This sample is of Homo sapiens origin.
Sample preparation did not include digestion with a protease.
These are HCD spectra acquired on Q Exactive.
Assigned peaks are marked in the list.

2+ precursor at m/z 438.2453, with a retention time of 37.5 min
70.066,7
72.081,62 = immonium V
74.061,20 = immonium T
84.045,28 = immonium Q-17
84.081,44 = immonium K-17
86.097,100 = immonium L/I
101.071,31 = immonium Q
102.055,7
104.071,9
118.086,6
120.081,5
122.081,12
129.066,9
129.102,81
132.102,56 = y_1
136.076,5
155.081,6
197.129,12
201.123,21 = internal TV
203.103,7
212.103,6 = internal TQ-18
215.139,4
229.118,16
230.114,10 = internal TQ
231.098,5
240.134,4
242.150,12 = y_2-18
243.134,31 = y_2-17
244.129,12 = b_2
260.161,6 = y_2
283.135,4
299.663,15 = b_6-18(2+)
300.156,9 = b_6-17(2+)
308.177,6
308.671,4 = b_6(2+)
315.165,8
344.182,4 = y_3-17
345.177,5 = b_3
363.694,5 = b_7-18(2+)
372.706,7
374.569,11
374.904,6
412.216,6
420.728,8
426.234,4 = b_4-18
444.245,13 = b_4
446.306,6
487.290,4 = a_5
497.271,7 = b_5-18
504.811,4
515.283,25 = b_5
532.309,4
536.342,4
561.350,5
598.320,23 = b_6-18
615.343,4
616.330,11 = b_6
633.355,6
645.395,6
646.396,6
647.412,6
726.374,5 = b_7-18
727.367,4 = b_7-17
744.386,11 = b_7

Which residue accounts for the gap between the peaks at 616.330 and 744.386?
The gap equals 128.056 and corresponds to glutamine (Q), which has a residue mass of 128.059.

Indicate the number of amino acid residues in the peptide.
8 residues long.

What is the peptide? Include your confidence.
#1 KDTVATQL (confident)

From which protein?
Perilipin-3 (PLIN3, O60664), residues 140 to 147.